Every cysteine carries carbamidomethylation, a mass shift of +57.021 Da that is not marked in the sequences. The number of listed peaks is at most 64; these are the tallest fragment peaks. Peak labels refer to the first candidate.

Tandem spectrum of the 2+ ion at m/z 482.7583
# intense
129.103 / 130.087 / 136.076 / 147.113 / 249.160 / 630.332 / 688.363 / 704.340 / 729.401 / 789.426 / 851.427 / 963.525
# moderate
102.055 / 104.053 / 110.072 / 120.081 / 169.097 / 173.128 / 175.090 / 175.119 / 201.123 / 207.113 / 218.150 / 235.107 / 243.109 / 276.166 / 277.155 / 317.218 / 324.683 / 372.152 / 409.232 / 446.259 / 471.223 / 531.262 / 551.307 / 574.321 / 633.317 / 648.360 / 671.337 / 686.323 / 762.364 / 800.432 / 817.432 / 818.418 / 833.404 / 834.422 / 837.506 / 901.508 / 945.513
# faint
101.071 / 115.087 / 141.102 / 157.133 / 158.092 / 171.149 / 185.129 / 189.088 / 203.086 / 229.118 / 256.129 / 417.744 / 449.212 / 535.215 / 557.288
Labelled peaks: 147.113 y1 | 218.150 y2 | 317.218 y3 | 446.259 y4 | 574.321 y5 | 688.363 y6 | 851.427 y7 | 277.155 b2 | 129.103 y1-H2O | 130.087 y1-NH3 | 201.123 y2-NH3 | 557.288 y5-NH3 | 671.337 y6-NH3 | 249.160 a2 | 229.118 internal EV | 243.109 internal NQ | 372.152 internal NQE | 471.223 internal NQEV | 535.215 internal YNQE | 101.071 immonium Q | 102.055 immonium E | 136.076 immonium Y
Rank 1: IYNQEVAK
Confidence in the match: confident, 99%
Modifications: none
Formula: C43H69N11O14
Calculated monoisotopic mass: 963.5025 Da
Matched intensity: 50%
Bond coverage: 7 of 7
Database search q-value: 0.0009
Order not fixed by the main ion series: none

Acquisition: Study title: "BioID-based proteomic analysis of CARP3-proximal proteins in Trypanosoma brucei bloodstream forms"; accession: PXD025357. Sample source (organism): Trypanosoma brucei. Experimental condition: material: cells; time: bloodstream form. The protein sample was treated with trypsin for digestion. The instrument used was Q Exactive. Fragment peaks have been charge-reduced to 1+ wherever their charge could be determined.